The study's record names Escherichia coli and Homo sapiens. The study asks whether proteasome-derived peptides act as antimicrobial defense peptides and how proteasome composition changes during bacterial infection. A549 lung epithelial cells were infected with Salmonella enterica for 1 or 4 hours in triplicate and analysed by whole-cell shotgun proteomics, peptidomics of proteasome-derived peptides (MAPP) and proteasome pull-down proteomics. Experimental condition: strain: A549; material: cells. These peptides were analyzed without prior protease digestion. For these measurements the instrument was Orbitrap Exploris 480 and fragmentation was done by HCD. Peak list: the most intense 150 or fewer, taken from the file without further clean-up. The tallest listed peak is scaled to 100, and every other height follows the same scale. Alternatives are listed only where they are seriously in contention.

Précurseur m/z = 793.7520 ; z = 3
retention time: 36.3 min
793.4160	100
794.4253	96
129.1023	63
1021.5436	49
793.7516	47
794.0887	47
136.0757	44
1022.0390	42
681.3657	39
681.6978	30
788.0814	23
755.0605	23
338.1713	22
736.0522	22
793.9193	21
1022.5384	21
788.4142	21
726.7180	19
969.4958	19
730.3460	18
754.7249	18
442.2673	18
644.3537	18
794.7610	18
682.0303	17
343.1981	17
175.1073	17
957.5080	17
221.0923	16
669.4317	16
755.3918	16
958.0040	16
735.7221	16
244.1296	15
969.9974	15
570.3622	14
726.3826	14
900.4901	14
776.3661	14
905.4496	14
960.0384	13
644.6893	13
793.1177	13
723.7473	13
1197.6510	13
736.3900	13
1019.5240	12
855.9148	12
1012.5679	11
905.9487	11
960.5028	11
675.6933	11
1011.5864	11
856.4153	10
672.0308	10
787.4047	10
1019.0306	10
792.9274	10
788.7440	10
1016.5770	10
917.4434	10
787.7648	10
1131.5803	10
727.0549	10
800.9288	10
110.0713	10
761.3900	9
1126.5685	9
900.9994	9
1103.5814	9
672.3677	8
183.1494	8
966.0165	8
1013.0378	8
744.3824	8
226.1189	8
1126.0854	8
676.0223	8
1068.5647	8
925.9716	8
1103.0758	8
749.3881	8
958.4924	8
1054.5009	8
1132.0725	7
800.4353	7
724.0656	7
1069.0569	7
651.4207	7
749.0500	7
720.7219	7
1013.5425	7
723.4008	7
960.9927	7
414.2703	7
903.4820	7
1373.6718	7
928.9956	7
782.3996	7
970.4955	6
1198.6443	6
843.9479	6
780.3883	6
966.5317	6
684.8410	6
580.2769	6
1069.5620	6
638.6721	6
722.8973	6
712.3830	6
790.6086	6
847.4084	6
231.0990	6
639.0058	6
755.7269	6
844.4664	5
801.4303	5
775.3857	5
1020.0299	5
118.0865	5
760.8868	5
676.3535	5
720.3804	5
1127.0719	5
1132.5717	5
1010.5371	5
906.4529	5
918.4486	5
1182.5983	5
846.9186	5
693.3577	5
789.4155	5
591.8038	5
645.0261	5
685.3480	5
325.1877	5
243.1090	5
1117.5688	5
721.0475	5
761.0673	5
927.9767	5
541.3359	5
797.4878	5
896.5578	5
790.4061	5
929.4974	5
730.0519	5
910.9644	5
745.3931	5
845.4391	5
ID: KDVVKVGAVDADKHHSLGGQYGV
ID confidence: 99%
PTMs: none
Molecular formula: C104H167N31O33
Theoretical neutral mass: 2378.2343 Da
Bond coverage: 20 of 22
From protein: Protein disulfide-isomerase A6 (PDIA6, Q15084)
Protein positions: 73-95
Organism: Homo sapiens
Precursor neutral mass: 2378.234 Da
Residues the ladder does not order: G7-A8, A11-D12
Annotation: y1 = 118.0865 | y2 = 175.1073 | y3 = 338.1713 | y6 = 580.2769 | y7 = 693.3577 | y8 = 780.3883 | y9 = 917.4434 | y10 = 1054.5009 | y11 = 1182.5983 | y11 2+ = 591.8038 | y13 2+ = 684.8410 | y17 2+ = 855.9148 | y18 2+ = 905.4496 | y19 2+ = 969.4958 | y20 2+ = 1019.0306 | y21 2+ = 1068.5647 | y22 2+ = 1126.0854 | b2 = 244.1296 | b3 = 343.1981 | b4 = 442.2673 | b5 = 570.3622 | b6 = 669.4317 | b8 = 797.4878 | b9 = 896.5578 | b10 = 1011.5864 | b12 = 1197.6510 | b15 2+ = 800.4353 | b16 2+ = 843.9479 | b17 2+ = 900.4901 | b18 2+ = 928.9956 | b19 2+ = 957.5080 | b20 2+ = 1021.5436 | b21 2+ = 1103.0758 | b22 2+ = 1131.5803 | y17-H2O 2+ = 846.9186 | y17-NH3 2+ = 847.4084 | y19-NH3 2+ = 960.9927 | y22-NH3 2+ = 1117.5688 | b2-H2O = 226.1189 | b3-H2O = 325.1877 | b6-H2O = 651.4207 | b14-H2O 2+ = 722.8973 | b20-NH3 2+ = 1013.0378 | a4 = 414.2703 | precursor-NH3 3+ = 788.0814 | precursor 3+ = 793.7516 | internal YG = 221.0923 | internal GGQ = 243.1090 | immonium H = 110.0713 | immonium Y = 136.0757 | y13 2+ isotope = 685.3480 | b14-H2O 2+ isotope = 723.4008 | precursor-NH3 3+ isotope = 788.4142 | precursor-NH3 3+ 2nd isotope = 788.7440 | precursor 3+ isotope = 794.0887 | precursor 3+ 2nd isotope = 794.4253 | precursor 3+ 3rd isotope = 794.7610 | y17 2+ isotope = 856.4153 | b17 2+ isotope = 900.9994 | y18 2+ isotope = 905.9487 | y18 2+ 2nd isotope = 906.4529 | y9 isotope = 918.4486 | b18 2+ isotope = 929.4974 | b19 2+ isotope = 958.0040 | y19 2+ isotope = 969.9974 | y19 2+ 2nd isotope = 970.4955 | b20-NH3 2+ isotope = 1013.5425 | y20 2+ isotope = 1019.5240 | y20 2+ 2nd isotope = 1020.0299 | b20 2+ isotope = 1022.0390 | b20 2+ 2nd isotope = 1022.5384 | y21 2+ isotope = 1069.0569 | y21 2+ 2nd isotope = 1069.5620 | b21 2+ isotope = 1103.5814 | b22 2+ isotope = 1132.0725 | b22 2+ 2nd isotope = 1132.5717 | b12 isotope = 1198.6443